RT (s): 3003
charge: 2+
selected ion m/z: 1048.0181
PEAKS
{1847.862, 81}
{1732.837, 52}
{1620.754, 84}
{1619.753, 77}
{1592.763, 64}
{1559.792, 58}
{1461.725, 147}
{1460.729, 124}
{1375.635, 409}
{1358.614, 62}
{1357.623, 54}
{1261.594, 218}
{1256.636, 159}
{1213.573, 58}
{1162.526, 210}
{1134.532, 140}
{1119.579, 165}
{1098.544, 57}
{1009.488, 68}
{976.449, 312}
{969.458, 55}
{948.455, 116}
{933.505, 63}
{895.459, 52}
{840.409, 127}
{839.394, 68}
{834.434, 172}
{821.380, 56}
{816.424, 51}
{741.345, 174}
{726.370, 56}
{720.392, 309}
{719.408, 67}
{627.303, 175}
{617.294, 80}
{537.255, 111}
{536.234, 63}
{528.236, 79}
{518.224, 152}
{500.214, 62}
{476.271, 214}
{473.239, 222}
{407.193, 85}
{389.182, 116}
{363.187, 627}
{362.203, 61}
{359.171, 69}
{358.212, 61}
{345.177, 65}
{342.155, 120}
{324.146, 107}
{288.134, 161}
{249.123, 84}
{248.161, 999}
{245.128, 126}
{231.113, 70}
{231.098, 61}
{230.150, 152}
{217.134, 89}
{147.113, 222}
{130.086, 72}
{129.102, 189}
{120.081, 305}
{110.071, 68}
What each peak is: y1+ 147.113, y2+ 248.161, y3+ 362.203, y6+ 719.408, y7+ 834.434, y8+ 933.505, y9+ 1119.579, y10+ 1256.636, y12+ 1460.729, y13+ 1559.792, y15++ 895.459, b4+ 407.193, b5+ 536.234, b8+ 839.394, b9+ 976.449, b10+ 1162.526, b11+ 1261.594, b14+ 1620.754, b16+ 1847.862, y1-H2O+ 129.102, y1-NH3+ 130.086, y2-H2O+ 230.150, y3-NH3+ 345.177, y7-H2O+ 816.424, b3-H2O+ 288.134, b4-H2O+ 389.182, b5-H2O+ 518.224, b6-H2O+ 617.294, b8-H2O+ 821.380, b12-H2O+ 1358.614, a9+ 948.455, a10+ 1134.532, PF-CO internal 217.134, TE internal 231.098, TF-H2O internal 231.113, PF internal 245.128, TF internal 249.123, HW internal 324.146, GFH internal 342.155, PFI internal 358.212, DPFI internal 473.239, GFHW internal 528.236, H immonium 110.071, F immonium 120.081, y12+ isotope 1461.725
Leading candidate: GTFTEVGFHWVDPFINTK - very strong
Modified residues: none
Bonds covered: 13 of 17
Source protein: Band 7 protein (CTM50_04410, A0A2D3NAA1)
Residues: 86-103
Organism: Prevotella intermedia
Neutral mass: 2094.022 Da
Order not fixed by the main ion series: G1-F3, G7-F8, P13-F14

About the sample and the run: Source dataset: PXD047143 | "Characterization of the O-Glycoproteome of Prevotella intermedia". Species sampled: Prevotella intermedia ATCC 25611 = DSM 20706. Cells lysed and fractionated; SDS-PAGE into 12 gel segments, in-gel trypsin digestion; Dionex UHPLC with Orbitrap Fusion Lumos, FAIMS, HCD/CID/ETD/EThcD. Sample conditions: strain: ATCC 25611. Proteolytic enzyme: trypsin. Note that the instrument was Orbitrap Fusion Lumos.